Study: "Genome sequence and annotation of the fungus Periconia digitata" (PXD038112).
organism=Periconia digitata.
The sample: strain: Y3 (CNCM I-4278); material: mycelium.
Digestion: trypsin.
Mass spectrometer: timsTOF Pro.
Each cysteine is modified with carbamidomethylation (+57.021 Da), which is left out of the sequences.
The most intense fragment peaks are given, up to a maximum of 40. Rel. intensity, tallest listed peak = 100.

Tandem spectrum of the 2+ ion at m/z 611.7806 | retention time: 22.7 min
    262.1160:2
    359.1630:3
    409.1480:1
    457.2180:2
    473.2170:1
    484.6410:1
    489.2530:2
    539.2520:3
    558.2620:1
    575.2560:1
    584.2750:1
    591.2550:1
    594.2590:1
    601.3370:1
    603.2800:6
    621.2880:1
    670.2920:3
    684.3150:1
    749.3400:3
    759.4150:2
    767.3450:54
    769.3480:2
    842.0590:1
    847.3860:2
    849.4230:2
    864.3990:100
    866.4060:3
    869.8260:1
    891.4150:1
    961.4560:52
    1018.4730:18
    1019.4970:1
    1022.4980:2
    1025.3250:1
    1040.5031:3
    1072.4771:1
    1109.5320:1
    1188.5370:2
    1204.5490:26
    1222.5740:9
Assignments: y7 (864.3990), y6 (767.3450), y8 (961.4560), y9 (1018.4730), precursor-NH3++ (603.2800), y5 (670.2920), y3-NH3 (359.1630), y4 (539.2520), y6-H2O (749.3400), b3 (262.1160), b8 (847.3860), b7 (684.3150)
Likeliest peptide: GFGPPPMYNSR, 99%
Modifications: none
Molecular formula: C55H79N15O15S
Calculated mass: 1221.5601 Da
Error: -11.0 ppm
Bonds covered: 7 of 10
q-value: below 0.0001
Protein match: Uncharacterized protein (PDIGIT_LOCUS10503, A0A9W4UM47)
Order not fixed by the main ion series: G1-F2, N9-R11